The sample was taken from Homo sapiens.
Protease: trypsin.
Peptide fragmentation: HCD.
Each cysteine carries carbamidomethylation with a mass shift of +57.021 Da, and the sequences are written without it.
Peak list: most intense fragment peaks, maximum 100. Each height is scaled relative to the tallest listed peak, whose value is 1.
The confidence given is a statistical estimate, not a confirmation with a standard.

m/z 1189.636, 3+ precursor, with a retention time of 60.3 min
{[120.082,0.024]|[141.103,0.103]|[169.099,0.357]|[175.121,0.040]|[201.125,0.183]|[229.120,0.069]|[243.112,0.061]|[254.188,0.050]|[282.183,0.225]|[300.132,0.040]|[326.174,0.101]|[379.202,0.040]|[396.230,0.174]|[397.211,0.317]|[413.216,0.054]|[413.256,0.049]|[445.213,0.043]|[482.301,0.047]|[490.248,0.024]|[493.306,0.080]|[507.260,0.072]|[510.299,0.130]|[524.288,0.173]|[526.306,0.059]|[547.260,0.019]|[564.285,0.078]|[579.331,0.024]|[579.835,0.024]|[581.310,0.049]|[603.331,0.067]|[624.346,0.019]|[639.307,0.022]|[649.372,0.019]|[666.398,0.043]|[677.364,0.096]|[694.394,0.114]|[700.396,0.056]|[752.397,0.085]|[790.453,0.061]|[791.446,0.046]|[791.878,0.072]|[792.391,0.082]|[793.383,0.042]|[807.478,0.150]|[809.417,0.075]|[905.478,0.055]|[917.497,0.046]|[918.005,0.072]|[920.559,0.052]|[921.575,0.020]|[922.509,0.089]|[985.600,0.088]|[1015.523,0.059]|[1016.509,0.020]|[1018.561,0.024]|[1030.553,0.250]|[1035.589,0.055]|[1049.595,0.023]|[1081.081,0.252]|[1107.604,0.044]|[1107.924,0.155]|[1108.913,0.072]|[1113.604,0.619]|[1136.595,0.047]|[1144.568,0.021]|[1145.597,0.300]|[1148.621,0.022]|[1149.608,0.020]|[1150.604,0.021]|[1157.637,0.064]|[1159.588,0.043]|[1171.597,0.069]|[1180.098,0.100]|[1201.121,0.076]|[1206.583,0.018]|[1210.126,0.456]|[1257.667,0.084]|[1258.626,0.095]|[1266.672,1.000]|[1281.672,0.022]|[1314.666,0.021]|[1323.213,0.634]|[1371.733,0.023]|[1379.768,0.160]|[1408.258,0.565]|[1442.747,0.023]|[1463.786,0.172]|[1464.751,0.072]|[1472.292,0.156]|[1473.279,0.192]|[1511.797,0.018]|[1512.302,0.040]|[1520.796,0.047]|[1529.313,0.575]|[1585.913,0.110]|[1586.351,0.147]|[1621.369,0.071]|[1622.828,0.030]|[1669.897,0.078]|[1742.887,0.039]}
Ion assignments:
m/z 175.12: y1
m/z 603.33: y5
m/z 985.60: y8
m/z 493.31: y8++
m/z 1157.64: y10
m/z 579.33: y10++
m/z 700.40: y12++
m/z 917.50: y16++
m/z 1030.55: y18++
m/z 1081.08: y19++
m/z 1145.60: y20++
m/z 1210.13: y21++
m/z 1266.67: y22++
m/z 1323.21: y23++
m/z 1379.77: y24++
m/z 1408.26: y25++
m/z 1472.29: y26++
m/z 1529.31: y27++
m/z 1621.37: y29++
m/z 1669.90: y30++
m/z 1113.60: y30+++
m/z 229.12: b2
m/z 326.17: b3
m/z 397.21: b4
m/z 510.30: b5
m/z 624.35: b6
m/z 752.40: b7
m/z 809.42: b8
m/z 922.51: b9
m/z 1035.59: b10
m/z 1136.60: y20-H2O++
m/z 1201.12: y21-H2O++
m/z 1257.67: y22-H2O++
m/z 1463.79: y26-NH3++
m/z 1520.80: y27-NH3++
m/z 379.20: b4-H2O
m/z 792.39: b8-NH3
m/z 905.48: b9-NH3
m/z 1018.56: b10-NH3
m/z 201.13: a2
m/z 482.30: a5
m/z 141.10: internal PA-CO
m/z 169.10: internal PA
m/z 243.11: internal NQ
m/z 282.18: internal IPA
m/z 300.13: internal NQG
m/z 396.23: internal PAIN
m/z 413.22: internal INQG
m/z 524.29: internal PAINQ
m/z 581.31: internal PAINQG
m/z 120.08: imm F
m/z 579.84: y10++ isotope
m/z 918.01: y16++ isotope
What it could be:
#1 DIPAINQGLILEETPESSFLIEGDIIRPSPFR 0.99
PTMs: none | Chemical formula: C161H256N40O51 | Bonds covered: 19 of 31 | Protein match: Astacin-like metalloendopeptidase (ASTL, Q6HA08) | Location: 54-85 | Taxon: Homo sapiens | Measured neutral mass: 3565.886 Da | Order not shown by the fragments: D1-I2, P15-E16, S17-L20, I21-E22, G23-D24, I25-R27, P28-F31